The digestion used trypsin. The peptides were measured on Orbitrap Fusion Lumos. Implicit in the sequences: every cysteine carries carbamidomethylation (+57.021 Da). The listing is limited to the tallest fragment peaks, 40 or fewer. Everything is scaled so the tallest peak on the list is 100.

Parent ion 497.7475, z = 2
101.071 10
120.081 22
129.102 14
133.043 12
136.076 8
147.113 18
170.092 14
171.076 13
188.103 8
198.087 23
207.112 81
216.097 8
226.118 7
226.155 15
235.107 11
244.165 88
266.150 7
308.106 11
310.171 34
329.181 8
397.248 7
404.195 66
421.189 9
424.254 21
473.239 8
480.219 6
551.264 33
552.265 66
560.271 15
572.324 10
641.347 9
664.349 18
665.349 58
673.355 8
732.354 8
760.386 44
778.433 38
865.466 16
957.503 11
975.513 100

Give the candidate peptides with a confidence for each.
SFSLSYYK
Reliability: 0.99
Other candidates: none in contention

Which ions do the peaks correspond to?
y1: 147.113
y3: 473.239
y4: 560.271
y5: 673.355
y6: 760.386
b2: 235.107
y1-18: 129.102
a2: 207.112
imm(F): 120.081
imm(Y): 136.076

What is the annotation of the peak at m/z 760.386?
m/z 760.386: y6, the last 6 residues (SLSYYK), charge 1+.

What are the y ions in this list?
y1, y3, y4, y5 and y6.

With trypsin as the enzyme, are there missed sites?
No site was missed.